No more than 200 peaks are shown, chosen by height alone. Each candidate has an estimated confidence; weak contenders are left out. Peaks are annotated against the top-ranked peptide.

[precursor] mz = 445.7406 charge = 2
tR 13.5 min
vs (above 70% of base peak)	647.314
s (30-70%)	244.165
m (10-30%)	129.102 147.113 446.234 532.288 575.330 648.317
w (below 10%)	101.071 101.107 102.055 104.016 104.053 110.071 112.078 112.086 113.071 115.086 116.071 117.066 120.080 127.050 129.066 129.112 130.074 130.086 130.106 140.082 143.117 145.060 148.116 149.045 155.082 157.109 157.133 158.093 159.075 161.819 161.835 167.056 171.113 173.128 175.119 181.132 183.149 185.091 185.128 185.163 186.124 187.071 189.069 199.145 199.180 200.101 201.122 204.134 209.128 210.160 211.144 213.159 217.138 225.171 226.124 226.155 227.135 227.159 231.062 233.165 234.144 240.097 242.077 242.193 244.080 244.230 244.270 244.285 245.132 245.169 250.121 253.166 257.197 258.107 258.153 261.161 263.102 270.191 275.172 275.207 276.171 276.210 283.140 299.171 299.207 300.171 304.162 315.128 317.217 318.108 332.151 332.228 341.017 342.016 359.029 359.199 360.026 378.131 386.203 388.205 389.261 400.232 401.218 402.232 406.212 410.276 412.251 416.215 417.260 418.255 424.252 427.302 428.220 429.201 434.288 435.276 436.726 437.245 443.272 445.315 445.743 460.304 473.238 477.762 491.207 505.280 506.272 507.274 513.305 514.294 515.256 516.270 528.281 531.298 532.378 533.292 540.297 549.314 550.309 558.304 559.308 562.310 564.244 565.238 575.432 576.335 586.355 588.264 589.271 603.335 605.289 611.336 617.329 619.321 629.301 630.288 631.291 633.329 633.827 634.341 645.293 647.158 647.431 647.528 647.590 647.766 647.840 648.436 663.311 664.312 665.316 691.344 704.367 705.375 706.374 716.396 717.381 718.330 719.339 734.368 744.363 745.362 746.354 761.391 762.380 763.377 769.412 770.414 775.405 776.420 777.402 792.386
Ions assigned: 647.314 [b5], 244.165 [y2], 129.102 [y1-H2O], 532.288 [b4], 147.113 [y1], 226.155 [y2-H2O], 630.288 [b5-NH3], 445.743 [precursor++], 130.086 [y1-NH3], 515.256 [b4-NH3], 533.292 [b4 isotope], 101.107 [immonium K], 631.291 [b5-NH3 isotope], 417.260 [b3], 629.301 [b5-H2O], 253.166 [b2-NH3], 744.363 [b6], 112.086 [immonium R-NH3], 745.362 [b6 isotope], 120.080 [immonium F], 148.116 [y1 isotope], 270.191 [b2], 400.232 [b3-NH3], 389.261 [a3], 227.159 [y2-H2O isotope], 129.112 [a1], 378.131 [int FDD], 734.368 [y6], 263.102 [int FD], 233.165 [int LF-CO], 261.161 [int LF], 619.321 [a5], 231.062 [int DD]
Candidate peptides:
  RLFDDPK [almost certain, 99%]
Modified residues: none
Share of listed intensity explained: 65%
Bond coverage: 6 of 6
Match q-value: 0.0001
Protein's organism: Akkermansia muciniphila
Precursor neutral mass: 889.467 Da
Residues the ladder does not order: none

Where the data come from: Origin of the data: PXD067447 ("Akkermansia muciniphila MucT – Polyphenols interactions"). Sample origin: Akkermansia muciniphila ATCC BAA-835. Protease: trypsin. Precursors were fragmented using HCD; instrument: Orbitrap Exploris 480.